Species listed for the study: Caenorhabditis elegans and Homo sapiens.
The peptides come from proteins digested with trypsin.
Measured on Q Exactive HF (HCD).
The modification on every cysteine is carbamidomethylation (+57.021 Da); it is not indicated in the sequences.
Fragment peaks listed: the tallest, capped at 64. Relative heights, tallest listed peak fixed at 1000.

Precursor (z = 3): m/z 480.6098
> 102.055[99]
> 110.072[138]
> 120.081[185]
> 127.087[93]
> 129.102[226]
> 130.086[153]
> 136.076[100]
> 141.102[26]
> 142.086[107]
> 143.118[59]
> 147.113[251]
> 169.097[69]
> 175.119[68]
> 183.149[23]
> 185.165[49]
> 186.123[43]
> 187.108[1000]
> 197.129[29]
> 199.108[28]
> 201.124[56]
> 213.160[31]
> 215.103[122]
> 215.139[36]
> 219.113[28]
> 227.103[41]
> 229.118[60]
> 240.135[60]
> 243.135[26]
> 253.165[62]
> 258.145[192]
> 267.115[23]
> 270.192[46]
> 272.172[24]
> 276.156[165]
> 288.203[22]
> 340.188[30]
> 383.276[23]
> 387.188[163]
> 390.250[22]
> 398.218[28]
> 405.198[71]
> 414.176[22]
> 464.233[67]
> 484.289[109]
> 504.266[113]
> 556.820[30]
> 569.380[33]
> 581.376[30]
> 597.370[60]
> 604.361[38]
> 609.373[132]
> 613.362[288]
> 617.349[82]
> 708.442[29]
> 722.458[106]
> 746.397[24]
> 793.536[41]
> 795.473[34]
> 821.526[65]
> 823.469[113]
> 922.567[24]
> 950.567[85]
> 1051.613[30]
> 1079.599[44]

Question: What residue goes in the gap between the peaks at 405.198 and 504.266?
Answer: The peaks are 99.068 apart, matching valine (V) with residue mass 99.068.

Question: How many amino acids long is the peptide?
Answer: 12 residues long.

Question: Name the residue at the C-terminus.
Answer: Lysine, symbol K.

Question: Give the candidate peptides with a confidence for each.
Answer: DVLRLPEIVEEK (99%)

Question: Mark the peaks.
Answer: 147.113 is y(1) +K, 276.156 is y(2) +E, 405.198 is y(3) +E, 504.266 is y(4) +V, 617.349 is y(5) +I, 746.397 is y(6) +E, 556.820 is y(9)^2+ +RLP, 613.362 is y(10)^2+ +L, 215.103 is b(2) +DV, 484.289 is b(4) +LR, 597.370 is b(5) +L, 823.469 is b(7) +PE, 129.102 is y(1)-H2O, 130.086 is y(1)-NH3, 258.145 is y(2)-H2O, 387.188 is y(3)-H2O, 604.361 is y(10)-H2O^2+, 187.108 is a(2), 569.380 is a(5), 795.473 is a(7), 185.165 is int(VL-CO), 199.108 is int(PE-CO), 201.124 is int(VE-CO), 213.160 is int(VL), 215.139 is int(EI-CO), 227.103 is int(PE), 229.118 is int(VE), 243.135 is int(EI), 270.192 is int(LR), 340.188 is int(LPE), 383.276 is int(LRL), 102.055 is imm E

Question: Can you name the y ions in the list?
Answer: y1, y2, y3, y4, y5, y6, y9 and y10.

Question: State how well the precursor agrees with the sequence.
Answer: The theoretical value, m/z 480.6083, yields a relative error of +3.1 ppm.

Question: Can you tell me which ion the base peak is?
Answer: The peak at m/z 187.108 is the ion a(2), which here means the first 2 residues (DV), charge 1+, minus CO.

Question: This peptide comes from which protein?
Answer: RNA polymerase-associated protein CTR9 (ctr-9, Q03560, Caenorhabditis elegans), residues 924 to 935.